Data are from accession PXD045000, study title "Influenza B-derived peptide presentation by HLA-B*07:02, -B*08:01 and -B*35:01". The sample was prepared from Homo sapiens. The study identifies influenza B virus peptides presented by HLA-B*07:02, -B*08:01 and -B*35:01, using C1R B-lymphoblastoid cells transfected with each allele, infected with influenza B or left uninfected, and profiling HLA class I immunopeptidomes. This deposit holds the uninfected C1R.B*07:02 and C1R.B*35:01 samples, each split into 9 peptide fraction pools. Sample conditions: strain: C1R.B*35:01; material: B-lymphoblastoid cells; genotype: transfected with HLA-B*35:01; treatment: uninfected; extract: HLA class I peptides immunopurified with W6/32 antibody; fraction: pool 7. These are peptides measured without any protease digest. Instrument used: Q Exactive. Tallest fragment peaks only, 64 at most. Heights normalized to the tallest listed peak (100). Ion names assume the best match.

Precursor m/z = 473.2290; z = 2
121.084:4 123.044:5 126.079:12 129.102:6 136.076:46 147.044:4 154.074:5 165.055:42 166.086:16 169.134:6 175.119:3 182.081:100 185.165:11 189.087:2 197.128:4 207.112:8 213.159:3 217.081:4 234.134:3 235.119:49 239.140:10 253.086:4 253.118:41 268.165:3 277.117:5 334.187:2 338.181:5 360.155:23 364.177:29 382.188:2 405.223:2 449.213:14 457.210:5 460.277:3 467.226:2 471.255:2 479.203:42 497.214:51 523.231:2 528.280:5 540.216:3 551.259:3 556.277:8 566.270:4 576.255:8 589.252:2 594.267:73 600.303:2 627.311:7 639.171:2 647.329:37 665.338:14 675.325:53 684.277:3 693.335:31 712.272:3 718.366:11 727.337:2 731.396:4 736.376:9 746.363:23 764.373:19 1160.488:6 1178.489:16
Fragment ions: {"136.076": "imm(Y)", "169.134": "PV-CO internal", "182.081": "y1+", "197.128": "PV internal", "235.119": "b2+", "253.118": "y2+", "268.165": "PVA internal", "360.155": "PFD internal", "364.177": "b3-H2O+", "382.188": "b3+", "457.210": "PFDP internal", "479.203": "b4-H2O+", "497.214": "b4+", "556.277": "PFDPV internal", "566.270": "a5+", "576.255": "b5-H2O+", "594.267": "b5+", "627.311": "PFDPVA internal", "665.338": "a6+", "675.325": "b6-H2O+", "693.335": "b6+", "736.376": "a7+", "746.363": "b7-H2O+", "764.373": "b7+"}
Best match: HPFDPVAY
Chance of being right: 0.99
Modifications: none; Elemental formula: C46H60N10O12; Calculated monoisotopic mass: 944.4392 Da; Error: +4.5 ppm; Share of listed intensity explained: 70%; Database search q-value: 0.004; Protein: Triacylglycerol hydrolase DDHD2 (DDHD2, O94830); Residues: 538-545; Taxon: Homo sapiens